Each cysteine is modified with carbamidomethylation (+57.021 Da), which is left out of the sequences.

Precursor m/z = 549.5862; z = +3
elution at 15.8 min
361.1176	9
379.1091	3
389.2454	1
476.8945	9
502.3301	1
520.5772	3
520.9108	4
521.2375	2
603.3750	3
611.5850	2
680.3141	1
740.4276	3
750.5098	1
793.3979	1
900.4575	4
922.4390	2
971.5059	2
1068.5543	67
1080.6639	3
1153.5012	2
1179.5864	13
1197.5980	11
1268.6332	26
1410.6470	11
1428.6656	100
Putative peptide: AM(ox)CAEPACHTLIEK, probability 0.99
Mods: oxidation on M2
Elemental formula: C67H111N19O23S3
Precursor mass error: +6.4 ppm
Matched intensity: 93%
Backbone bonds with an ion: 10 of 13
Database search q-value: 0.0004
Protein match: Elicitin (P43SY_003512, A0AAD5L9D0)
Precursor neutral mass: 1645.737 Da
Peaks accounted for:
389.2454,y3
502.3301,y4
603.3750,y5
740.4276,y6
900.4575,y7
971.5059,y8
1068.5543,y9
1197.5980,y10
1268.6332,y11
1428.6656,y12
476.8945,y12^3+
379.1091,b3
1179.5864,y10-18
1410.6470,y12-18
361.1176,int(CAE)

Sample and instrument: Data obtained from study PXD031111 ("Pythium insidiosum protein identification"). Sample source (organism): Pythium sp. PV So7. Recorded for this sample: strain: Pi-S; material: cell-free culture filtrate; medium: Sabouraud dextrose broth; time: 7 days; treatment: 37 °C (body temperature). Protein digestion was performed with trypsin. Spectra were acquired on Bruker Daltonics micrOTOF series.